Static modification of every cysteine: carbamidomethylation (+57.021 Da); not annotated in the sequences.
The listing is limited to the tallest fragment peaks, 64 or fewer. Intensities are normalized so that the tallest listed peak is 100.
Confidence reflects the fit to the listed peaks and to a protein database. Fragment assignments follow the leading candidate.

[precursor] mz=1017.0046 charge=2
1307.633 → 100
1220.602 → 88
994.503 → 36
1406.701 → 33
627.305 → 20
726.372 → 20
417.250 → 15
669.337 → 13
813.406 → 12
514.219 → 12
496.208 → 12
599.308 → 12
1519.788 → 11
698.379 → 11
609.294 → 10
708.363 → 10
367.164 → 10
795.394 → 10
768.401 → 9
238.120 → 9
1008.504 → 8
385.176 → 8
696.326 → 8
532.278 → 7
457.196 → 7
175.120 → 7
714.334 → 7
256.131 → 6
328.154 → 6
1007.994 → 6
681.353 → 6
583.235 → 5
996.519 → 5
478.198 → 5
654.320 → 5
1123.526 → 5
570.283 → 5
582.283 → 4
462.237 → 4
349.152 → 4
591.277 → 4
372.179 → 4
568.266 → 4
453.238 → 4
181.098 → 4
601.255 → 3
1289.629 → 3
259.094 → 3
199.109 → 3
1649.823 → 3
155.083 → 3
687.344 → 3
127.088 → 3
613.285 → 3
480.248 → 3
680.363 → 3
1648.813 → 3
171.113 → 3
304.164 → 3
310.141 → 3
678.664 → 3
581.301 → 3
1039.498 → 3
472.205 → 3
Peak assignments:
175.120  y1 +R
304.164  y2 +E
417.250  y3 +I
532.278  y4 +D
669.337  y5 +H
768.401  y6 +V
994.503  y8 +PE
1220.602  y10 +PE
1307.633  y11 +S
654.320  y11 2+
1406.701  y12 +V
1519.788  y13 +L
155.083  b2 +GP
256.131  b3 +T
385.176  b4 +E
514.219  b5 +Q(+0.98)
627.305  b6 +L
726.372  b7 +V
813.406  b8 +S
1039.498  b10 +PE
1289.629  y11-H2O
238.120  b3-H2O
367.164  b4-H2O
496.208  b5-H2O
609.294  b6-H2O
708.363  b7-H2O
795.394  b8-H2O
127.088  a2
599.308  a6
698.379  a7
1007.994  precursor-H2O 2+
171.113  int PT-CO
181.098  int PT-H2O
199.109  int PT
259.094  int EQ(+0.98)
310.141  int PTE-H2O
328.154  int PTE
372.179  int EQ(+0.98)L
457.196  int PTEQ(+0.98)
570.283  int PTEQ(+0.98)L
1008.504  precursor-H2O 2+ isotope
Shortlist:
  GPTEQ(+0.98)LVSPEPEVHDIER | almost certain
Modified residues: deamidation on Q5 | Formula: C87H137N23O33 | Calculated mass: 2031.9749 Da | Cleavages seen: 14 of 17 | Taxon: Homo sapiens | Residues whose order the peaks leave open: G1-P2, P9-E10, P11-E12

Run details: The sample comes from Homo sapiens. Protease: trypsin. Fragmentation mode: HCD.